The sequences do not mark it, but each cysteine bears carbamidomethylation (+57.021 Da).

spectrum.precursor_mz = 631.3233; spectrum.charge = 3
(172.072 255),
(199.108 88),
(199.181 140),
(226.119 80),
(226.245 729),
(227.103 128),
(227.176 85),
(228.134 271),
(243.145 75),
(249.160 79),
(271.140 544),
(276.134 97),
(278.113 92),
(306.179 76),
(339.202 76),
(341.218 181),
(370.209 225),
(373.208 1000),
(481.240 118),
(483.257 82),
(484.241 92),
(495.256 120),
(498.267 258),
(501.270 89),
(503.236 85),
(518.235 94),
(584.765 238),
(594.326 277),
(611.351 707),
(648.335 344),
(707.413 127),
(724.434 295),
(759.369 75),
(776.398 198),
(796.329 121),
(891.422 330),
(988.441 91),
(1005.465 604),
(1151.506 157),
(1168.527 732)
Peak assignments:
* 373.208 = y3 +PEK
* 501.270 = y4 +Q
* 648.335 = y5 +F
* 776.398 = y6 +Q
* 891.422 = y7 +N(deam)
* 1005.465 = y8 +N
* 503.236 = y8^2+
* 1168.527 = y9 +Y
* 584.765 = y9^2+
* 172.072 = b2 +NG
* 271.140 = b3 +V
* 370.209 = b4 +V
* 498.267 = b5 +Q
* 611.351 = b6 +L
* 724.434 = b7 +I
* 483.257 = y4-18
* 484.241 = y4-17
* 759.369 = y6-17
* 988.441 = y8-17
* 1151.506 = y9-17
* 481.240 = b5-17
* 594.326 = b6-17
* 707.413 = b7-17
* 243.145 = a3
* 199.108 = internal-PE-28
* 199.181 = internal-LI-28
* 226.119 = internal-QP
* 227.103 = internal-PE
* 227.176 = internal-LI
* 228.134 = internal-VQ
* 276.134 = internal-QF
* 278.113 = internal-YN
* 341.218 = internal-VQL
ID: NGVVQLIYNN(deam)QFQPEK
Reliability: 0.98
Mods: deamidation on N10
Calculated mass: 1890.9476 Da
Precursor mass error: +0.3 ppm
Matched intensity: 86%
Bond coverage: 12 of 15
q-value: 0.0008
Order not shown by the fragments: N1-G2, P14-K16

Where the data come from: The sample originates from Arabidopsis thaliana. Experimental condition: strain: Col-0; genotype: wild type; material: shoot; treatment: abscisic acid (ABA); dose: 50 µM; time: 90 min; extract: phosphopeptide enrichment (HAMMOC). The proteins had been digested by trypsin. Instrument used: Q Exactive. Fragmentation used: HCD.